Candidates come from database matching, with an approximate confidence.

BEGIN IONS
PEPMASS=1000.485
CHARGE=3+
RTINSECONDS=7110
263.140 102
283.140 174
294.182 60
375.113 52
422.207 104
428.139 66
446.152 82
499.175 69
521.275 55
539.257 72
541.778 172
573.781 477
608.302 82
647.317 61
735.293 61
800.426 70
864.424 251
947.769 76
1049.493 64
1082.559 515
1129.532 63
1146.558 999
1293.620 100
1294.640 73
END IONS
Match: ASGDDAFANYKPTIAALFPGQGAQSVGM[Oxidation]AK
Reliability: 90%
Share of listed intensity explained: 92%; Backbone bonds with an ion: 9 of 29; From protein: Malonyl-CoA:ACP transacylase (MAT) domain-containing protein (CHLRE_14g621650v5, A0A2K3CY26); Measured neutral mass: 2998.433 Da
Labelled peaks: 422.207 y4 | 521.275 y5 | 608.302 y6 | 864.424 y9 | 1049.493 y11 | 1146.558 y12 | 573.781 y12++ | 1293.620 y13 | 647.317 y13++ | 446.152 b5 | 735.293 b8 | 800.426 y9-CH4SO | 1082.559 y12-CH4SO | 1129.532 y12-NH3 | 541.778 y12-CH4SO++ | 428.139 b5-H2O | 499.175 b6-H2O | 283.140 internal PGQ | 375.113 internal SGDD | 539.257 internal PGQGAQ

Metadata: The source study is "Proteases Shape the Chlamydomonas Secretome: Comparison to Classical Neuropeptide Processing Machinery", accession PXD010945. The sample originates from Chlamydomonas reinhardtii. The proteins had been digested by trypsin. Instrument: Orbitrap Fusion.